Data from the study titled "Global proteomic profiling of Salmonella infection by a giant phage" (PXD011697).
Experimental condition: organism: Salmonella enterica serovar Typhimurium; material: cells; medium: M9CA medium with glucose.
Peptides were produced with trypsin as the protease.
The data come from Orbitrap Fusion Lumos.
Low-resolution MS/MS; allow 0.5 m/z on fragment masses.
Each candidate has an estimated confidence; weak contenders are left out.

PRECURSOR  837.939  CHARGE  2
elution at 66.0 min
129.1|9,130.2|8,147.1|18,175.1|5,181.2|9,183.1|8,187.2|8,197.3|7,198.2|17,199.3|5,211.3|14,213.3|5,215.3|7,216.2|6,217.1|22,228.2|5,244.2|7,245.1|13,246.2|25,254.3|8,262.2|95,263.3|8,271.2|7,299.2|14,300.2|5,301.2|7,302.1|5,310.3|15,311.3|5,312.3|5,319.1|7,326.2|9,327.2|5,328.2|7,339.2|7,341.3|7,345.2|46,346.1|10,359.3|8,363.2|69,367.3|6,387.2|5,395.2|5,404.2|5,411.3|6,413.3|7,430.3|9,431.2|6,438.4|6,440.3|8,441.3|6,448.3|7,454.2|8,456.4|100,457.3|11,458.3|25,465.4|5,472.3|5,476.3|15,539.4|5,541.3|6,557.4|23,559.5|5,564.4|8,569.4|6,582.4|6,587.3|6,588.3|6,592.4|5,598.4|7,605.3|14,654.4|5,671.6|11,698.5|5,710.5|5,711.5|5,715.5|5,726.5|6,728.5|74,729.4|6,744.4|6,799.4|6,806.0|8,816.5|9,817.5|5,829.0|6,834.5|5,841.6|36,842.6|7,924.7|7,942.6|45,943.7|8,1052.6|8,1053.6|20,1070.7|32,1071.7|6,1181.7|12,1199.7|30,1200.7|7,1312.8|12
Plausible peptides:
  M(+15.99)NTLEQTIGNTPLVK 99%
Backbone bonds with an ion: 13 of 14 | Measured neutral mass: 1673.863 Da | Residues whose order the peaks leave open: M1-N2
Identified fragments:
| m/z | ion |
|---|---|
| 129.1 | y1-H2O |
| 147.1 | y1 |
| 228.2 | y2-H2O |
| 244.2 | b2-H2O |
| 245.1 | b2-NH3 |
| 246.2 | y2 |
| 262.2 | b2 |
| 341.3 | y3-H2O |
| 345.2 | b3-H2O |
| 359.3 | y3 |
| 363.2 | b3 |
| 438.4 | y4-H2O |
| 448.3 | a4 |
| 456.4 | y4 |
| 457.3 | y4 isotope |
| 458.3 | b4-H2O |
| 476.3 | b4 |
| 539.4 | y5-H2O |
| 557.4 | y5 |
| 587.3 | b5-H2O |
| 605.3 | b5 |
| 654.4 | y6-NH3 |
| 671.6 | y6 |
| 710.5 | y7-H2O |
| 711.5 | y7-NH3 |
| 728.5 | y7 |
| 729.4 | y7 isotope |
| 816.5 | b7-H2O |
| 829.0 | prec-H2O^2+ |
| 834.5 | b7 |
| 841.6 | y8 |
| 842.6 | y8 isotope |
| 924.7 | y9-H2O |
| 942.6 | y9 |
| 943.7 | y9 isotope |
| 1052.6 | y10-H2O |
| 1053.6 | y10-NH3 |
| 1070.7 | y10 |
| 1071.7 | y10 isotope |
| 1181.7 | y11-H2O |
| 1199.7 | y11 |
| 1200.7 | y11 isotope |
| 1312.8 | y12 |